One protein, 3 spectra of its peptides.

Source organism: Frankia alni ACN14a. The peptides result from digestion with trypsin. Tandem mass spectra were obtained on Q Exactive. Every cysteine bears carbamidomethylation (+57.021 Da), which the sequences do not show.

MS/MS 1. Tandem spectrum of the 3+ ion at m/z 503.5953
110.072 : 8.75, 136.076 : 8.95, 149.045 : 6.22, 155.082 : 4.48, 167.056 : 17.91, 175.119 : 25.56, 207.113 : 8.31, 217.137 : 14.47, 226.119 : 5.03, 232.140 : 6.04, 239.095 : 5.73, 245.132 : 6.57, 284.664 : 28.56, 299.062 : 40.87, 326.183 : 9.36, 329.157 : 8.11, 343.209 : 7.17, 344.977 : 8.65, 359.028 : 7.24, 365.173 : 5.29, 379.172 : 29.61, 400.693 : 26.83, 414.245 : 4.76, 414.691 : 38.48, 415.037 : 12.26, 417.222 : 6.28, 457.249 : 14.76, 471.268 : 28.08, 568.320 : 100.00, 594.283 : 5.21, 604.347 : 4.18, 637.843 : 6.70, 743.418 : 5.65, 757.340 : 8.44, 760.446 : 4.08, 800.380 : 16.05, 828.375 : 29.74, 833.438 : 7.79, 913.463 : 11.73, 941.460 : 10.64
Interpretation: AYHRDNALPGAPAR
Reliability: 99%
Alternative assignments: none
Peaks accounted for:
y1	175.119
y3	343.209
y4	414.245
y5	471.268
y6	568.320
y6^2+	284.664
y12^2+	637.843
b6	757.340
b6^2+	379.172
b7	828.375
b7^2+	414.691
b8	941.460
y3-NH3	326.183
a2	207.113
a7	800.380
a8	913.463
int PG	155.082
int PGA	226.119
imm. H	110.072
imm. Y	136.076

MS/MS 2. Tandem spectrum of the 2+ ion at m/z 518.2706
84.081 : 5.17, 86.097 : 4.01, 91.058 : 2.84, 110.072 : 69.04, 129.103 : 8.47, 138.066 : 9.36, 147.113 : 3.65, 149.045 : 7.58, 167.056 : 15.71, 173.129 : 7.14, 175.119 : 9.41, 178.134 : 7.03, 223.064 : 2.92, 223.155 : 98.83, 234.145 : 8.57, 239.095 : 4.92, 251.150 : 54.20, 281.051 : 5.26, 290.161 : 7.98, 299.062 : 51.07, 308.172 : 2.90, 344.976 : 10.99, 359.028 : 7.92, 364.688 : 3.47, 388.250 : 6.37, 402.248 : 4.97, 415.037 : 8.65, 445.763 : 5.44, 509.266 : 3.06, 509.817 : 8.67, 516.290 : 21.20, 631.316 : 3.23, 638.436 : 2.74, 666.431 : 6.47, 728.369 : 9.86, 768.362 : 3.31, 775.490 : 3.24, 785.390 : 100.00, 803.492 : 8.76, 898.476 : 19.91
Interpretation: HIGPDAAAQR
Reliability: 99%
Alternative assignments: none
Peaks accounted for:
y1	175.119
y5	516.290
y6	631.316
y7	728.369
y7^2+	364.688
y8	785.390
y9	898.476
b2	251.150
b3	308.172
y8-NH3	768.362
b3-H2O	290.161
a2	223.155
precursor-H2O^2+	509.266
imm. L/I	86.097
imm. H	110.072

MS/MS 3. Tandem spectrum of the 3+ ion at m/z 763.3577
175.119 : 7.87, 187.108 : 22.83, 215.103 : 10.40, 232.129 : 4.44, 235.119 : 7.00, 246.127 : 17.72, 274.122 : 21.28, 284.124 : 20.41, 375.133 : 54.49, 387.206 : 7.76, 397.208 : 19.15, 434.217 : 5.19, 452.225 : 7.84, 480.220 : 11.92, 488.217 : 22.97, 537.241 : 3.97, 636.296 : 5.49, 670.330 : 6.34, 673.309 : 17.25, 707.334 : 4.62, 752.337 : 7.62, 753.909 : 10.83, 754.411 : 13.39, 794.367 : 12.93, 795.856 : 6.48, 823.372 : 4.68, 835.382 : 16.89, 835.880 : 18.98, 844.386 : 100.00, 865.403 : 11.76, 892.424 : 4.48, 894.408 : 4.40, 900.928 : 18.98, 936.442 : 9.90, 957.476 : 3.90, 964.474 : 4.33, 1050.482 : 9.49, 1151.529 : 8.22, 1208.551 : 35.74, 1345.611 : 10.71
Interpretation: DVCLIPSSAHGTNAASAAMAGMR
Reliability: 99%
Alternative assignments: none
Peaks accounted for:
y1	175.119
y4	434.217
y6	636.296
y7	707.334
y8	794.367
y9	865.403
y10	936.442
y11	1050.482
y12	1151.529
y13	1208.551
y14	1345.611
y14^2+	673.309
y16^2+	752.337
y17^2+	795.856
y18^2+	844.386
y19^2+	900.928
y20^2+	957.476
b2	215.103
b3	375.133
b4	488.217
y18-H2O^2+	835.382
y18-NH3^2+	835.880
a2	187.108
int CL-CO	246.127
int CL	274.122
int CLI	387.206
int PSSAH	480.220
int PSSAHG	537.241

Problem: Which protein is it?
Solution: Glycine dehydrogenase (decarboxylating) (gcvP, Q0RBX3).

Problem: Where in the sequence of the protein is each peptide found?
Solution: HIGPDAAAQR (71-80), AYHRDNALPGAPAR (657-670), DVCLIPSSAHGTNAASAAMAGMR (671-693).

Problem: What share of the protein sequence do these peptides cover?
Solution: The peptides include 47 of the 1048 residues of the protein (4%).